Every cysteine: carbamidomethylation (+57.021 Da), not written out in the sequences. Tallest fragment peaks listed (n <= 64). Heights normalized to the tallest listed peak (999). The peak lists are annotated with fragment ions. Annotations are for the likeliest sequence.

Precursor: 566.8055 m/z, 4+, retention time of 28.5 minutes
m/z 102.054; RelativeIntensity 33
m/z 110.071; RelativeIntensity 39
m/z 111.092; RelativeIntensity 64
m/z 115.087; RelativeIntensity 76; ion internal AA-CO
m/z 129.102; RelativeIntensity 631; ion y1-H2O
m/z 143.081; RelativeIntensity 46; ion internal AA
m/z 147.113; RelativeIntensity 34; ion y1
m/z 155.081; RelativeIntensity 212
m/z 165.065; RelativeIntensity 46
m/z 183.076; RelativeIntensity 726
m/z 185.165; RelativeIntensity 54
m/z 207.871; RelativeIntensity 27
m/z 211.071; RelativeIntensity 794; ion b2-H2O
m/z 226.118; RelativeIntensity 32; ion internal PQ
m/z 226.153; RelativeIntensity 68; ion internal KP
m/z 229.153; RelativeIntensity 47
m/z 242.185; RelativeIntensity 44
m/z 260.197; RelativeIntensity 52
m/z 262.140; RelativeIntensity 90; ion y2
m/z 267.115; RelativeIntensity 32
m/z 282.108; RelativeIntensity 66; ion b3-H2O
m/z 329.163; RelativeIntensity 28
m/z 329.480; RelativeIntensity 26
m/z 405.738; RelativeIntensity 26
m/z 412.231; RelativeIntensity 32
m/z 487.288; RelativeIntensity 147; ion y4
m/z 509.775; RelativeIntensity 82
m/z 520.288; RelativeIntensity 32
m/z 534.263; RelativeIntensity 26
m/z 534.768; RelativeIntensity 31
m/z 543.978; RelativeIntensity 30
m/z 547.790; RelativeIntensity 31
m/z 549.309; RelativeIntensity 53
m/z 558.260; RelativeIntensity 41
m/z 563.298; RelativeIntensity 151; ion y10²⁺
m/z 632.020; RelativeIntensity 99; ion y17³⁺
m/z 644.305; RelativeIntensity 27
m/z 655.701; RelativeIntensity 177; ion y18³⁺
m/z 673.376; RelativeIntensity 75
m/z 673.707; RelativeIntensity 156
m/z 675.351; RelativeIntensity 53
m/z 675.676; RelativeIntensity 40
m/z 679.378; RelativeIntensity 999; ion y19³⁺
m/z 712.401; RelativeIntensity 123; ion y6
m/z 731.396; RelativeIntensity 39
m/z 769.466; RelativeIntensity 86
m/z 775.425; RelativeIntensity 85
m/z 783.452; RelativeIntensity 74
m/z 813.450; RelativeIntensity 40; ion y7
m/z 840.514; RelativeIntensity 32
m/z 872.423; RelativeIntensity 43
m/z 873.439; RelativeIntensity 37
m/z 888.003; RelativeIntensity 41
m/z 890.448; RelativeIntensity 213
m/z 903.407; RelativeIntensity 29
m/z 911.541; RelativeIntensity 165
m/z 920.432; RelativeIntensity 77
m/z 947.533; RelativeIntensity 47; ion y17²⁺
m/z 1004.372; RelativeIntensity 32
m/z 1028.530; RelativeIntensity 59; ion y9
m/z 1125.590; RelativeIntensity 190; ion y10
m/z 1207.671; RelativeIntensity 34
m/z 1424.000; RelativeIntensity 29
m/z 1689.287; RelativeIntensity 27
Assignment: (ac)-DAAAGITRNVKPSQTPQPKDK [near certain]
Chemical formula: C96H162N30O33 | Error: +0.4 ppm | Intensity explained: 55% | Backbone bonds with an ion: 10 of 20

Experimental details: Species of origin: Homo sapiens. Frag. method: HCD.